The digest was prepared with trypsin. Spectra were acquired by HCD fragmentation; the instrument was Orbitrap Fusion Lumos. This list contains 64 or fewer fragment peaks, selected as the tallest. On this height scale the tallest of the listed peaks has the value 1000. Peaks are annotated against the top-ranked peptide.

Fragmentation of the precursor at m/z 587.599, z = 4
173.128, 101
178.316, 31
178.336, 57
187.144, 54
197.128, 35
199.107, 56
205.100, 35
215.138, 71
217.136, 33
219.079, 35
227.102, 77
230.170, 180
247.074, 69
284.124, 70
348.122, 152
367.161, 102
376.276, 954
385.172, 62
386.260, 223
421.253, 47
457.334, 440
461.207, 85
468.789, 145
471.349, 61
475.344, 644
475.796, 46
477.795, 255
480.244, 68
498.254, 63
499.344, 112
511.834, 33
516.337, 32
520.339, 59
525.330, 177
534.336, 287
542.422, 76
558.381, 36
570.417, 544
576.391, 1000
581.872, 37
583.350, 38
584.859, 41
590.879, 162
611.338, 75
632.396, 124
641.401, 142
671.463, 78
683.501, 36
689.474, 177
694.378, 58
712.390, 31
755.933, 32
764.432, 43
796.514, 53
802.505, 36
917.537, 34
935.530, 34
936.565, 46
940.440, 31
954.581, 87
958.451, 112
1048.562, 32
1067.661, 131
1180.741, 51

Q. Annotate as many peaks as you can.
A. 376.28 -> y1 +K(tmt), 475.34 -> y2 +V, 576.39 -> y3 +T, 689.47 -> y4 +L, 457.33 -> b2 +VK(tmt), 570.42 -> b3 +I, 796.51 -> b5 +PE, 954.58 -> b7 +GT, 477.80 -> b7 2+, 1067.66 -> b8 +I, 534.34 -> b8 2+, 1180.74 -> b9 +L, 590.88 -> b9 2+, 641.40 -> b10 2+ +T, 764.43 -> b12 2+ +MD, 558.38 -> y3-H2O, 671.46 -> y4-H2O, 802.51 -> y5-H2O, 917.54 -> y6-H2O, 936.57 -> b7-H2O, 468.79 -> b7-H2O 2+, 525.33 -> b8-H2O 2+, 581.87 -> b9-H2O 2+, 632.40 -> b10-H2O 2+, 542.42 -> a3, 187.14 -> int(TI-CO), 197.13 -> int(TI-H2O), 199.11 -> int(PE-CO), 215.14 -> int(TI), 219.08 -> int(MD-CO), 227.10 -> int(PE), 247.07 -> int(MD), 284.12 -> int(PEG), 348.12 -> int(TMD), 385.17 -> int(PEGT), 461.21 -> int(LTMD), 471.35 -> int(K(tmt)I), 498.25 -> int(PEGTI), 611.34 -> int(PEGTIL), 230.17 -> intact tag

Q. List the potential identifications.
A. VK(tmt)IPEGTILTMDMLTVK(tmt)
Certainty: 99%

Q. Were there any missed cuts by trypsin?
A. Missed cleavage count: 1; located after K2.

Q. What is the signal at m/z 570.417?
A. The ion observed at m/z 570.417 is b3. It represents the first 3 residues (VKI), charge 1+.

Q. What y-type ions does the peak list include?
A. y1, y2, y3 and y4.